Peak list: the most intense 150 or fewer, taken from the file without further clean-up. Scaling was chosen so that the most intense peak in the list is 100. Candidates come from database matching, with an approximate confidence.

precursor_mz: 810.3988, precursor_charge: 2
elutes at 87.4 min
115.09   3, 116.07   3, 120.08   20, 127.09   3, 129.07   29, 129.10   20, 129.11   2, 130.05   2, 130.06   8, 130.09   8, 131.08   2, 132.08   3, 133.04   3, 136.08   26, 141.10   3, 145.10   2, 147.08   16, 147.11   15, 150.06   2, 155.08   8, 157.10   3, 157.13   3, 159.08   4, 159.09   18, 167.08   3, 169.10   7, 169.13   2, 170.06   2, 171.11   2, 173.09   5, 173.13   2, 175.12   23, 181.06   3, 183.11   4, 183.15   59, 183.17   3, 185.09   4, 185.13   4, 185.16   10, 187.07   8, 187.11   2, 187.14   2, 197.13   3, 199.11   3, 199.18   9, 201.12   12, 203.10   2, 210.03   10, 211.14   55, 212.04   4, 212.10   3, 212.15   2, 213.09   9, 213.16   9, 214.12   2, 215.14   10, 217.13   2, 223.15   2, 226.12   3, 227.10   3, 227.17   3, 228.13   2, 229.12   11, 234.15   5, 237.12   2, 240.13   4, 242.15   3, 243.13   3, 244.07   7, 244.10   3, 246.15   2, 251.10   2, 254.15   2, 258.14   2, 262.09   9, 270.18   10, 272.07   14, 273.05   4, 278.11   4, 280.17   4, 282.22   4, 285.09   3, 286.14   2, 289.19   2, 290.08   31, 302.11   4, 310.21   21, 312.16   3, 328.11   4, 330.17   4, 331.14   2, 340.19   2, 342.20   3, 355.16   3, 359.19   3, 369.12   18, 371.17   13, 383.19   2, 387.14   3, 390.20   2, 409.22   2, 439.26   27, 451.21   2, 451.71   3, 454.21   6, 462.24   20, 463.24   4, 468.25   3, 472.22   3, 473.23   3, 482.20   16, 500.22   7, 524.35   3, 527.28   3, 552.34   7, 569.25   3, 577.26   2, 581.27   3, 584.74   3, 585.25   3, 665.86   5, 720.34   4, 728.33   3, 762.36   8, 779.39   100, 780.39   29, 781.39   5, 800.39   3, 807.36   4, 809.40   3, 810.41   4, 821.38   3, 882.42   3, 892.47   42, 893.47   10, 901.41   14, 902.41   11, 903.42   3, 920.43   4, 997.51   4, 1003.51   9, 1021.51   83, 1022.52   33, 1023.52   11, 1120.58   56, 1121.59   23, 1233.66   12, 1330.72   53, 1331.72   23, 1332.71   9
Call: EC(+57.02)PLVELPLC(+57.02)YAR (confidence 0.99)
Chemical formula: C71H114N18O21S2; Calculated monoisotopic mass: 1618.7847 Da; Intensity explained: 65%; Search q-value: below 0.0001; Protein: AMP-dependent synthetase/ligase domain-containing protein (PANT1444_LOCUS4078, A0A7S0E7J9); Residues: 214-226; Neutral mass: 1618.783 Da
Ions assigned: 133.04 (C(cam) immonium), 136.08 (Y immonium), 175.12 (y1), 183.15 (internal-PL-CO), 185.16 (internal-LV-CO), 201.12 (internal-VE-CO), 211.14 (internal-PL), 212.15 (internal-PL isotope), 213.16 (internal-LV), 215.14 (internal-EL-CO), 229.12 (internal-VE), 243.13 (internal-EL), 246.15 (y2), 262.09 (a2), 272.07 (b2-H2O), 290.08 (b2), 310.21 (internal-PLV), 340.19 (internal-ELP), 342.20 (internal-LVE), 369.12 (b3-H2O), 371.17 (internal-C(+57.02)PL), 387.14 (b3), 390.20 (y6 2+), 409.22 (y3), 439.26 (internal-PLVE), 472.22 (a4), 482.20 (b4-H2O), 500.22 (b4), 552.34 (internal-PLVEL), 569.25 (y4), 581.27 (b5-H2O), 665.86 (y11 2+), 728.33 (b6), 762.36 (y6-NH3), 779.39 (y6), 780.39 (y6 isotope), 781.39 (y6 2nd isotope), 892.47 (y7), 893.47 (y7 isotope), 1003.51 (y8-H2O), 1021.51 (y8), 1022.52 (y8 isotope), 1023.52 (y8 2nd isotope), 1120.58 (y9), 1121.59 (y9 isotope), 1233.66 (y10), 1330.72 (y11), 1331.72 (y11 isotope), 1332.71 (y11 2nd isotope)

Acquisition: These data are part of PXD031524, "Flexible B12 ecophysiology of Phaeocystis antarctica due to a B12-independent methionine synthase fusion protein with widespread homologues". The sample originates from Phaeocystis antarctica. Cleaved with trypsin. Instrument: Q Exactive.